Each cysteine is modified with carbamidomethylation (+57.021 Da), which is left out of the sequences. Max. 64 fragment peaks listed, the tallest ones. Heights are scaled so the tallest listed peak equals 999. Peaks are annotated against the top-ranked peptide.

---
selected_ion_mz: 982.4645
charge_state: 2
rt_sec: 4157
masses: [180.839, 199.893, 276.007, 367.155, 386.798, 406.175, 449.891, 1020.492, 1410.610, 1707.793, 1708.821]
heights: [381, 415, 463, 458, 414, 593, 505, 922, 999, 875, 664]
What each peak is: 1020.492 (y9), 1410.610 (y13), 1707.793 (y16)
Peptide: QQPSISDSTPSYQETAPK
Chance of being right: 60%
Other candidates: another sequence or form (40%)

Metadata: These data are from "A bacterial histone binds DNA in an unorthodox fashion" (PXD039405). Sample conditions: organism: Bdellovibrio bacteriovorus; material: cells; extract: whole cell extract; method: Q Exactive, HCD, 120 min gradient. Digestion was done with trypsin. The fragments were produced by HCD.